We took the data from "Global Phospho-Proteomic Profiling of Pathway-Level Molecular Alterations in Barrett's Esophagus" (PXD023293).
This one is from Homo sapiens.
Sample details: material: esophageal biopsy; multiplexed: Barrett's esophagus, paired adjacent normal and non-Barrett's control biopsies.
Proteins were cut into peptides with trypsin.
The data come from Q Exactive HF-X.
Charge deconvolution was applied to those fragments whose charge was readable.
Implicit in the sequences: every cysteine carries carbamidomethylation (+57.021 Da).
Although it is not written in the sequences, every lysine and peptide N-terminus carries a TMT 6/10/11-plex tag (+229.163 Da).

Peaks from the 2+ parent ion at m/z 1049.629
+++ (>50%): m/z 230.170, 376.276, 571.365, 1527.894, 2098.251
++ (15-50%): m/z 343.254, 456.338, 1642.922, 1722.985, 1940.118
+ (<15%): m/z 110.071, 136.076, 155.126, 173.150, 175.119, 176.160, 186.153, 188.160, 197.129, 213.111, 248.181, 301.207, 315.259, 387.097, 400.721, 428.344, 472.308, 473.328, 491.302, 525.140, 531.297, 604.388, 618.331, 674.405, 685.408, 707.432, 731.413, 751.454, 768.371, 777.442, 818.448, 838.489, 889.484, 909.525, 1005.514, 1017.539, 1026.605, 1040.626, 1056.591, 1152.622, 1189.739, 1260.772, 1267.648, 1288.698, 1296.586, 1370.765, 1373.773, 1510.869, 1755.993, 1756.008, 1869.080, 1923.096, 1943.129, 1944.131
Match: LLN[+0.9840]NKFASFIDK
Certainty: 0.99
PTMs: deamidation on N3
Molecular formula: C90[13C]12H163N18[15N]3O25
Calculated mass: 2097.2443 Da
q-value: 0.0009
Protein match: Keratin, type II cytoskeletal 4 (KRT4, P19013)
Location: 143-154
Organism: Homo sapiens
Order taken from the database: none
What each peak is: 230.170 -> intact tag | 315.259 -> a_1 | 343.254 -> b_1 | 376.276 -> y_1 | 428.344 -> a_2 | 456.338 -> b_2 | 472.308 -> int(NK) | 491.302 -> y_2 | 571.365 -> b_3 | 604.388 -> y_3 | 674.405 -> b_8++ | 685.408 -> b_4 | 707.432 -> y_8++ | 751.454 -> y_4 | 838.489 -> y_5 | 909.525 -> y_6 | 1040.626 -> parent-H2O++ | 1056.591 -> y_7 | 1189.739 -> b_6 | 1260.772 -> b_7 | 1510.869 -> y_9-NH3 | 1527.894 -> y_9 | 1642.922 -> y_10 | 1722.985 -> b_11 | 1756.008 -> y_11 | 2098.251 -> parent